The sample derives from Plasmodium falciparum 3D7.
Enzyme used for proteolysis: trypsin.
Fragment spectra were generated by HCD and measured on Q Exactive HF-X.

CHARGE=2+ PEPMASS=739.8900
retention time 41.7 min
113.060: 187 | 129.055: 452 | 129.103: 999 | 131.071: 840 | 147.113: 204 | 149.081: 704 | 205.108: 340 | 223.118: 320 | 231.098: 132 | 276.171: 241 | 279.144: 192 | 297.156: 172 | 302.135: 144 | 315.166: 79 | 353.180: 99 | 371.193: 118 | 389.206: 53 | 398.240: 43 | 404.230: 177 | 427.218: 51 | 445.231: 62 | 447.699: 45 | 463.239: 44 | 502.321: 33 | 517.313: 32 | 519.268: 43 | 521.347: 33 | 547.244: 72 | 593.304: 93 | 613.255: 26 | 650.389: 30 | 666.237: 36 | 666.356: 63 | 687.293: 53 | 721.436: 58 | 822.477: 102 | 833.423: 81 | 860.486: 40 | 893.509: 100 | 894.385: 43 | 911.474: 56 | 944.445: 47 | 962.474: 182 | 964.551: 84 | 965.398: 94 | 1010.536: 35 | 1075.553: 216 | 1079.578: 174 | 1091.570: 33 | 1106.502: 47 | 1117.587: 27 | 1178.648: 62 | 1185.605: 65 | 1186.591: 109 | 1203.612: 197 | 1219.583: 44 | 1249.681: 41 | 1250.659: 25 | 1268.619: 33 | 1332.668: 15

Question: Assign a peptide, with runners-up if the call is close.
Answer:
1. FKQIEDSEEIIK (high)

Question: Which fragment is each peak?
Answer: [(129.103, "y1-H2O"), (147.113, "y1"), (276.171, "b2"), (353.180, "internal QIE-H2O"), (371.193, "internal QIE"), (404.230, "b3"), (502.321, "y4"), (517.313, "b4"), (593.304, "y10-H2O++"), (666.356, "y11++"), (833.423, "y7"), (962.474, "y8"), (1075.553, "y9"), (1106.502, "b9"), (1185.605, "y10-H2O"), (1186.591, "y10-NH3"), (1203.612, "y10"), (1219.583, "b10"), (1332.668, "b11")]